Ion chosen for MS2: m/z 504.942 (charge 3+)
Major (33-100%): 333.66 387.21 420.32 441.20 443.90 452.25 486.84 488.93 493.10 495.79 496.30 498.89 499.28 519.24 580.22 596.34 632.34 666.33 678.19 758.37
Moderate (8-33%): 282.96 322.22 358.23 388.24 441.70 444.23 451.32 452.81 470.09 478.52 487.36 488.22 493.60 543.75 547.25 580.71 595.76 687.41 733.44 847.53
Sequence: (tmtpro)-DVLTNPQHER (0.99)
Formula: C58[13C]7H106N18[15N]2O21; Calculated mass: 1511.8017 Da; Backbone bonds with an ion: 6 of 9; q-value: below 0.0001; Protein: ABC-type polar-amino-acid transporter (KY5_5400c, A0A291QFT1); Protein positions: 236-245; Species: Streptomyces formicae; Precursor neutral mass: 1511.804 Da
Assignments:
333.66 y5 2+
420.32 b1
441.20 y3
441.70 y7 2+
498.89 precursor-H2O 3+
519.24 b2
547.25 y9 2+
632.34 b3
666.33 y5
733.44 b4
847.53 b5

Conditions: Source organism: Streptomyces formicae. The sample: material: whole-cell biomass; medium: SFM agar; time: 5 days growth. Digestion: trypsin. Run on Orbitrap Eclipse, fragmented with CID. Expect fragment mass errors of up to 0.5 m/z.